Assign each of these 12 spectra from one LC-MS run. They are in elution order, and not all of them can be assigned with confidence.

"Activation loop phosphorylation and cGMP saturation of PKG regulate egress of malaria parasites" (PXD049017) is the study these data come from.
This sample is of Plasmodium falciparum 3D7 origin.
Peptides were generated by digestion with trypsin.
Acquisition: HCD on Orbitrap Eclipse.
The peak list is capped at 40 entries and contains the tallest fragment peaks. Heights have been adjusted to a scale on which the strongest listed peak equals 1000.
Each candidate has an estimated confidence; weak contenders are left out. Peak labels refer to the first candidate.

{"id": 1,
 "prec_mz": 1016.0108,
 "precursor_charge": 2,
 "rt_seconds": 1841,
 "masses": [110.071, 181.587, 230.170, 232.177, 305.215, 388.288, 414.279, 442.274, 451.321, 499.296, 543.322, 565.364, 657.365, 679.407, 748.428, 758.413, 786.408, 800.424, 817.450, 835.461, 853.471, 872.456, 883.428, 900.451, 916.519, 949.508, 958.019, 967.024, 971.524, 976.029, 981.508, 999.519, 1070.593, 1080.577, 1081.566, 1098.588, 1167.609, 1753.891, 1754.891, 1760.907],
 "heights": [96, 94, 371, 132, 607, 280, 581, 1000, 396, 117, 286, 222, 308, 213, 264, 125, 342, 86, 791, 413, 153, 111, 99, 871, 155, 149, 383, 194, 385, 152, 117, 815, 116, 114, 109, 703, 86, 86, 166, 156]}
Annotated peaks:
y1 +K[TMTpro] 451.321
y2 +N 565.364
y3 +N 679.407
b1 +[TMTpro]-H 442.274
b2 +T 543.322
b3 +N 657.365
b4 +E 786.408
b5 +N 900.451
b6 +V 999.519
b7 +V 1098.588
y4-H3PO4 748.428
y5-H3PO4 835.461
b5-NH3 883.428
b6-H2O 981.508
b7-H2O 1080.577
b7-NH3 1081.566
b8-H2O 1167.609
a1 414.279
a4 758.413
a5 872.456
a6 971.524
a7 1070.593
parent-H3PO4++ 967.024
imm(H) 110.071
intact tag 305.215
Putative peptide: [TMTpro]-HTNENVVSS[Phospho]NNK[TMTpro]
P(correct): 95%
Error: -0.4 ppm
Share of listed intensity explained: 72%
Source protein: Uncharacterized protein (PF3D7_0704300, A0A143ZVW7)

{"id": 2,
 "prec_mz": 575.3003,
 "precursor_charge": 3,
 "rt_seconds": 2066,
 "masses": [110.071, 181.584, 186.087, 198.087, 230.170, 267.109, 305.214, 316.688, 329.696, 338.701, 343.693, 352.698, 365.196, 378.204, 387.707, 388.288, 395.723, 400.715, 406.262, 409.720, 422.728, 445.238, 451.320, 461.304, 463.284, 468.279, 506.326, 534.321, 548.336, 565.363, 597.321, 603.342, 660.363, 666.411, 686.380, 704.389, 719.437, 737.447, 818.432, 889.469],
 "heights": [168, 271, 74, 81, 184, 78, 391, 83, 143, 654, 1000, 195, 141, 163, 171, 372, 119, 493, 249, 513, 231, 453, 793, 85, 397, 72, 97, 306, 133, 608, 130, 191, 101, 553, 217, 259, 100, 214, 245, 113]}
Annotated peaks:
y1 +K[TMTpro] 451.320
y2 +N 565.363
y3 +T 666.411
y4 +A 737.447
b1 +[TMTpro]-T 406.262
b2 +G 463.284
b3 +A 534.321
y2-NH3 548.336
y4-H2O 719.437
b4-H3PO4 603.342
b5-H3PO4 704.389
b6-H3PO4 818.432
b7-H3PO4 889.469
a3 506.326
intact tag 305.214
Putative peptide: [TMTpro]-TGAS[Phospho]TNAATNK[TMTpro]
P(correct): 85%
Alternatives: [TMTpro]-TGAST[Phospho]NAATNK[TMTpro] (prob. 15%)
Error: -0.5 ppm
Share of listed intensity explained: 43%
Source protein: Knob-associated histidine-rich protein (PF3D7_0202000, Q9TY99)

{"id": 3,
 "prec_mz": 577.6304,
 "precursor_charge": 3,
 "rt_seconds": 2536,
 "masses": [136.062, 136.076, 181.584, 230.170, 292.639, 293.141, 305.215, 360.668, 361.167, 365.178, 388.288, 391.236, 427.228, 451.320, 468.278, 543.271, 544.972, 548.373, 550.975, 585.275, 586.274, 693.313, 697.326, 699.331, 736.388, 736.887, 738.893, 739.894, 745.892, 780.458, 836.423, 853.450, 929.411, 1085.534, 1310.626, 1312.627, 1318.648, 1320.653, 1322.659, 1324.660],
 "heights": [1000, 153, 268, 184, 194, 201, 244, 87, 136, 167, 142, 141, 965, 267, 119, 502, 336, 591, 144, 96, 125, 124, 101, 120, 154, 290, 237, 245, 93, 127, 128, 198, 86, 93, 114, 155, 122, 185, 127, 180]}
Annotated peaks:
y1 +K[TMTpro] 451.320
y2 +P 548.373
b1 +[TMTpro]-Y 468.278
b4 +RND 853.450
b4++ 427.228
y4-H3PO4 780.458
b4-NH3 836.423
b6-H3PO4 1085.534
b6-H3PO4++ 543.271
parent-H3PO4+++ 544.972
imm(Y) 136.076
intact tag 305.215
Putative peptide: [TMTpro]-YRNDYS[Phospho]PK[TMTpro]
P(correct): 99%
Error: +0.5 ppm
Share of listed intensity explained: 42%
Source protein: Serine/arginine-rich splicing factor 4 (PF3D7_1022400, Q8IJI0)

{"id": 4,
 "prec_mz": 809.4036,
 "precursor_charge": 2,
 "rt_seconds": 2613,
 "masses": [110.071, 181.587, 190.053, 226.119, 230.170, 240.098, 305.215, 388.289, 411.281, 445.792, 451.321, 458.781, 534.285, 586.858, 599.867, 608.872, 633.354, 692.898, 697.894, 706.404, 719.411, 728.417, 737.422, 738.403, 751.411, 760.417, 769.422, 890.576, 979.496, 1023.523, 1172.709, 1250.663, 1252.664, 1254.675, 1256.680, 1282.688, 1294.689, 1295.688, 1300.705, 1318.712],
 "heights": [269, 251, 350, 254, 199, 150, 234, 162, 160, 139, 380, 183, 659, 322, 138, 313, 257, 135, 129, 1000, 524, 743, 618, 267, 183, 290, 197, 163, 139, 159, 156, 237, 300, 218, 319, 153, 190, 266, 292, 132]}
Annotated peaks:
y1 +K[TMTpro] 451.321
b1 +[Acetyl]-M[Oxidation] 190.053
y5-H3PO4 890.576
y5-H3PO4++ 445.792
y8-H3PO4++ 608.872
b2-CH4SO 240.098
parent-H3PO4++ 760.417
intact tag 305.215
Putative peptide: [Acetyl]-M[Oxidation]NPQTS[Phospho]LTRK[TMTpro]
P(correct): 80%
Alternatives: [Acetyl]-M[Oxidation]NPQTSLT[Phospho]RK[TMTpro] (prob. 10%)
Source protein: Ubiquitin-conjugating enzyme E2, putative (PF3D7_1033900, Q8IJ70)

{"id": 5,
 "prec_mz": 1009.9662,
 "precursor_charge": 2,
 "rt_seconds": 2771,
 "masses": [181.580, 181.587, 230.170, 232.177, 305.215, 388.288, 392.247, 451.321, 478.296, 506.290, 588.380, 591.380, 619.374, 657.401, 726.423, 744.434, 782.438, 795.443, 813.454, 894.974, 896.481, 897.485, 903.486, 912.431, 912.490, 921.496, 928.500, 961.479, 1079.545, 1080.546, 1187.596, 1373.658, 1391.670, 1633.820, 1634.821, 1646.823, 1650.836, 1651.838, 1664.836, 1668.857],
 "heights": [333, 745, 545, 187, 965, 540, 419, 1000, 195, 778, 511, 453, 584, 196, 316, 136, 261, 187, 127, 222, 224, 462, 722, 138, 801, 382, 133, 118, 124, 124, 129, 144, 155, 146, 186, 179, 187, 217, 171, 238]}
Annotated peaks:
y1 +K[TMTpro] 451.321
y2 +H 588.380
b1 +[TMTpro]-S 392.247
b2 +N 506.290
b3 +I 619.374
b4 +Y 782.438
b5 +N 896.481
y3-H3PO4 657.401
y4-H3PO4 744.434
b7-H3PO4 1079.545
a2 478.296
a3 591.380
intact tag 305.215
b7-H3PO4 13C 1080.546
Putative peptide: [TMTpro]-SNIYNNS[Phospho]SS[Phospho]HK[TMTpro]
P(correct): 90%
Alternatives: [TMTpro]-SNIYNNS[Phospho]S[Phospho]SHK[TMTpro] (prob. 5%)
Error: +1.1 ppm
Share of listed intensity explained: 44%
Source protein: Uncharacterized protein (PF3D7_0822900, Q8IB63)

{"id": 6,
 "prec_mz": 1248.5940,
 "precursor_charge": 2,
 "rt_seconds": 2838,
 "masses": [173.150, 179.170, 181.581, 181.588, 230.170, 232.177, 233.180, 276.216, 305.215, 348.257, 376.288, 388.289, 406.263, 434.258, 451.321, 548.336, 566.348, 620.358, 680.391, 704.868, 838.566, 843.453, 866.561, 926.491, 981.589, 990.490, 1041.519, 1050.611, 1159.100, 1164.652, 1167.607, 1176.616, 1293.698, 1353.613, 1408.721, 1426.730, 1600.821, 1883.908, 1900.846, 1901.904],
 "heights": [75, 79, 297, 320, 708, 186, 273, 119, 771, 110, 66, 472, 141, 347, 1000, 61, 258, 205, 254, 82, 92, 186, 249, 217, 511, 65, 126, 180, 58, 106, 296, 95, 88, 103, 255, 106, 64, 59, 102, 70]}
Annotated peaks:
y1 +K[TMTpro] 451.321
y2 +D 566.348
y3 +N 680.391
y4 +Y 843.453
y5 +M[Oxidation] 990.490
b1 +[TMTpro]-E 434.258
b2 +K[TMTpro] 866.561
b3 +D 981.589
y2-H2O 548.336
y5-CH4SO 926.491
y6-CH4SO 1041.519
b4-H3PO4 1050.611
b5-H3PO4 1164.652
b6-H3PO4 1293.698
b7-H3PO4 1408.721
b7-H3PO4++ 704.868
a1 406.263
a2 838.566
intact tag 305.215
Putative peptide: [TMTpro]-EK[TMTpro]DS[Phospho]NEDM[Oxidation]YNDK[TMTpro]
P(correct): 99%
Error: +1.0 ppm
Share of listed intensity explained: 56%
Source protein: FHA domain-containing protein, putative (PF3D7_1307800, Q8IEN7)

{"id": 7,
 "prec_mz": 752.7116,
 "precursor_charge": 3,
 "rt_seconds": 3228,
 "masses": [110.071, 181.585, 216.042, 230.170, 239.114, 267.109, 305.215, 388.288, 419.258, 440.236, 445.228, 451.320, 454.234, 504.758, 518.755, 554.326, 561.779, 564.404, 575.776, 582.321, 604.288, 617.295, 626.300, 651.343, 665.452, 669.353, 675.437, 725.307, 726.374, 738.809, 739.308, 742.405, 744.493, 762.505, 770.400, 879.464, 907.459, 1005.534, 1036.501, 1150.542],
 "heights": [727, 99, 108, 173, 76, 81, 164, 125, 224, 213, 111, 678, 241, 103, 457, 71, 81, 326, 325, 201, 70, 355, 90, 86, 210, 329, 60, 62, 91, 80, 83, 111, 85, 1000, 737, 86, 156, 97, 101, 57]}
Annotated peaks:
y1 +K[TMTpro] 451.320
y2 +L 564.404
y3 +T 665.452
y4 +P 762.505
y5 +Y[Phospho] 1005.534
b1 +[TMTpro]-N 419.258
b2 +Y 582.321
b3 +S 669.353
b4 +T 770.400
b5 +H 907.459
b5++ 454.234
b6 +E 1036.501
b6++ 518.755
b7 +N 1150.542
b7++ 575.776
b8++ +T 626.300
y4-H2O 744.493
b3-H2O 651.343
b5-H2O++ 445.228
b8-H2O++ 617.295
b9-H2O++ 738.809
b9-NH3++ 739.308
a2 554.326
a4 742.405
a5 879.464
internal-TH 239.114
internal-HE 267.109
imm(H) 110.071
imm(Y(ph)) 216.042
intact tag 305.215
Putative peptide: [TMTpro]-NYSTHENTY[Phospho]PTLK[TMTpro]
P(correct): 80%
Alternatives: [TMTpro]-NYSTHENT[Phospho]YPTLK[TMTpro] (prob. 15%)
Source protein: Plasmodium RESA N-terminal domain-containing protein (PF3D7_0532300, Q8I3F1)

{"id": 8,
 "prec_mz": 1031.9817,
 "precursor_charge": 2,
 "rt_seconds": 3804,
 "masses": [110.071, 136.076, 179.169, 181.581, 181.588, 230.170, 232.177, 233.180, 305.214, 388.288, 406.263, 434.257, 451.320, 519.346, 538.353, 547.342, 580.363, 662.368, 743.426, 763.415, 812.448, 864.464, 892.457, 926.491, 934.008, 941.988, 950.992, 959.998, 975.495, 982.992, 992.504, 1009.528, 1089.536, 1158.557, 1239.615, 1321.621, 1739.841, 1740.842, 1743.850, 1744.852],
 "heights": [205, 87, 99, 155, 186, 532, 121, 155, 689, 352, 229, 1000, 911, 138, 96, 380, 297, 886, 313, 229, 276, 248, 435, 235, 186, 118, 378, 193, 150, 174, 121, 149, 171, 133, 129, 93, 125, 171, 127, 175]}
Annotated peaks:
y1 +K[TMTpro] 451.320
y2 +E 580.363
y3 +Y 743.426
b1 +[TMTpro]-E 434.257
b2 +I 547.342
b3 +D 662.368
b4 +T 763.415
b5 +E 892.457
y4-H3PO4 812.448
y5-H3PO4 926.491
b6-CH4SO 975.495
b7-CH4SO 1089.536
a1 406.263
a2 519.346
a5 864.464
parent-H3PO4++ 982.992
imm(Y) 136.076
intact tag 305.214
Putative peptide: [TMTpro]-EIDTEM[Oxidation]NS[Phospho]YEK[TMTpro]
P(correct): 99%
Error: +1.2 ppm
Share of listed intensity explained: 63%
Source protein: Drug/metabolite transporter DMT1, putative (PF3D7_0715800, Q8IBU2)

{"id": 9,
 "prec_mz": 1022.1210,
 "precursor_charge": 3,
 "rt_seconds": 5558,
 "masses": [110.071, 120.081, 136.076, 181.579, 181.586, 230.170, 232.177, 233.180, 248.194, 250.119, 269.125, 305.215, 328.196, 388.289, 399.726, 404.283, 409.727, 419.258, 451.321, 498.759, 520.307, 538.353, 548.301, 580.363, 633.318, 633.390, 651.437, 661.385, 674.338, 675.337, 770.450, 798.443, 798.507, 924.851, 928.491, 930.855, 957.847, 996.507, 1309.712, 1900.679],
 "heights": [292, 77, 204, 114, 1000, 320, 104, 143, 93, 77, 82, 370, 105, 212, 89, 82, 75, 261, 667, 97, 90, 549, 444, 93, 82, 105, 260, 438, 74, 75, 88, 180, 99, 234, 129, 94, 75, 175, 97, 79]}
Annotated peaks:
y1 +K[TMTpro] 451.321
y2 +S 538.353
y3 +L 651.437
y4 +F 798.507
b1 +[TMTpro]-N 419.258
b2 +E 548.301
b3 +L 661.385
b4 +H 798.443
b4++ 399.726
b6-H3PO4 996.507
b6-H3PO4++ 498.759
a2 520.307
a3 633.390
a4 770.450
internal-PGN 269.125
imm(H) 110.071
imm(F) 120.081
imm(Y) 136.076
intact tag 305.215
Putative peptide: [TMTpro]-NELHES[Phospho]PGNTYDS[Phospho]NDEFLSK[TMTpro]
P(correct): 50%
Alternatives: [TMTpro]-NELHES[Phospho]PGNT[Phospho]YDSNDEFLSK[TMTpro] (prob. 25%); [TMTpro]-NELHES[Phospho]PGNTY[Phospho]DSNDEFLSK[TMTpro] (prob. 15%)
Source protein: Zinc finger protein, putative (PF3D7_1008100, Q8IJW2)

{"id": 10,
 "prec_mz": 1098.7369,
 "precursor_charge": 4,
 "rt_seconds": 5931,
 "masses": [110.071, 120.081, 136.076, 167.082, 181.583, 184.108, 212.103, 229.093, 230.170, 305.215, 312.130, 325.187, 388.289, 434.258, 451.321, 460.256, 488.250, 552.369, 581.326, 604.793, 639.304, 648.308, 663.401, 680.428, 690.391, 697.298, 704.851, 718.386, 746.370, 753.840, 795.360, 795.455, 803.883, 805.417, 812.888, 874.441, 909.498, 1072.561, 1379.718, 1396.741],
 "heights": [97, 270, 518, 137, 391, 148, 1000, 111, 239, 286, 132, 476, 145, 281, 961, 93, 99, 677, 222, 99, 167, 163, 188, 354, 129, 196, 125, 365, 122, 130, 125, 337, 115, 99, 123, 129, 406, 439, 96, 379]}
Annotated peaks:
y1 +K[TMTpro] 451.321
y2 +T 552.369
y3 +Q 680.428
y4 +D 795.455
y5 +N 909.498
y6 +Y 1072.561
y9 +PNI 1396.741
b1 +[TMTpro]-E 434.258
b2 +F 581.326
b3 +H 718.386
b4 +S 805.417
y3-NH3 663.401
y9-NH3 1379.718
b5-H3PO4 874.441
b9-H3PO4++ 697.298
b10-H3PO4++ 753.840
a3 690.391
internal-PN-CO 184.108
internal-PN 212.103
internal-NN 229.093
internal-PNI 325.187
internal-YPNI 488.250
imm(H) 110.071
imm(F) 120.081
imm(Y) 136.076
intact tag 305.215
Putative peptide: [TMTpro]-EFHSS[Phospho]HTNS[Phospho]ITNGYTDTFNNTYPNIYNDQTK[TMTpro]
P(correct): 35%
Alternatives: [TMTpro]-EFHSS[Phospho]HT[Phospho]NSITNGYTDTFNNTYPNIYNDQTK[TMTpro] (prob. 25%); [TMTpro]-EFHSSHT[Phospho]NS[Phospho]ITNGYTDTFNNTYPNIYNDQTK[TMTpro] (prob. 15%)

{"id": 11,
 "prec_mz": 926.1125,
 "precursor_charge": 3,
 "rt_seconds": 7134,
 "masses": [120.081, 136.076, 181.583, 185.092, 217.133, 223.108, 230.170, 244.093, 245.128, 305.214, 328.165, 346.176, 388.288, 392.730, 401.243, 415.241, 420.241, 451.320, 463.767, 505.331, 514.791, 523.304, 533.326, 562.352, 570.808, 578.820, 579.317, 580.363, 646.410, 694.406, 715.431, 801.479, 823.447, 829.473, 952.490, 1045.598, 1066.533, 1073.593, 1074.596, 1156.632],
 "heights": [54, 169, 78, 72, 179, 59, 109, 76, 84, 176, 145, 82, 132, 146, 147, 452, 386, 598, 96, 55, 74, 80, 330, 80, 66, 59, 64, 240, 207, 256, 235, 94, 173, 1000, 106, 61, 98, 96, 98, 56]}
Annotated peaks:
y1 +K[TMTpro] 451.320
y2 +E 580.363
y3 +N 694.406
y4 +E 823.447
y5 +E 952.490
y6 +N 1066.533
b1 +[TMTpro]-D 420.241
b2 +I 533.326
b3 +L 646.410
y2-H2O 562.352
b4-H3PO4 715.431
b5-H3PO4 829.473
b7-H3PO4 1073.593
a2 505.331
internal-PF-CO 217.133
internal-NE 244.093
internal-PF 245.128
internal-PFT-H2O 328.165
internal-PFT 346.176
imm(F) 120.081
imm(Y) 136.076
intact tag 305.214
b7-H3PO4 13C 1074.596
Putative peptide: [TMTpro]-DILS[Phospho]NPFTTSSYNEENEK[TMTpro]
P(correct): 99%
Error: +0.7 ppm
Share of listed intensity explained: 73%
Source protein: Uncharacterized protein (PF3D7_0822900, Q8IB63)

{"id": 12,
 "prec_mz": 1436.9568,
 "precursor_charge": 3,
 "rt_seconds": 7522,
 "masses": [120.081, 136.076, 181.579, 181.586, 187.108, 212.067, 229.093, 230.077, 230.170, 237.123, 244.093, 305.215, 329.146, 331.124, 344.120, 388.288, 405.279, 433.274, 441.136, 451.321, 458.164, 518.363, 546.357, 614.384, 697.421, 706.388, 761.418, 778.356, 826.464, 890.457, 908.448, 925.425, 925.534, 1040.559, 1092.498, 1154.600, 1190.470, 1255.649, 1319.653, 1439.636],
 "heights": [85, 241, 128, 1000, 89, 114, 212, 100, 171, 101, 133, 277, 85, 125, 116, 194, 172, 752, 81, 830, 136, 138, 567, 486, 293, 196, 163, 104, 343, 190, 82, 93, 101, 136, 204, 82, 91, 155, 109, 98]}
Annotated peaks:
y1 +K[TMTpro] 451.321
y2 +Y 614.384
y3 +M[Oxidation] 761.418
y4 +E 890.457
y8 1319.653
b1 +[TMTpro]-Q 433.274
b2 +I 546.357
b3 +C[Carbamidomethyl] 706.388
b5 +SD 908.448
b7 +S[Phospho]D 1190.470
y3-CH4SO 697.421
y4-CH4SO 826.464
y5-CH4SO 925.534
y6-CH4SO 1040.559
y7-CH4SO 1154.600
y8-CH4SO 1255.649
b7-H3PO4 1092.498
a1 405.279
a2 518.363
internal-NN 229.093
internal-ND 230.077
internal-EN 244.093
internal-NDV 329.146
internal-TND 331.124
internal-NND 344.120
internal-NNND 458.164
imm(Y) 136.076
intact tag 305.215
Putative peptide: [TMTpro]-QIC[Carbamidomethyl]SDS[Phospho]DTYTYNNMNNNDVENITNDVEM[Oxidation]YK[TMTpro]
P(correct): 80%
Alternatives: [TMTpro]-QIC[Carbamidomethyl]S[Phospho]DSDTYTYNNMNNNDVENITNDVEM[Oxidation]YK[TMTpro] (prob. 5%)
Source protein: AP2 domain transcription factor AP2-O, putative (PF3D7_1143100, Q8IHT5)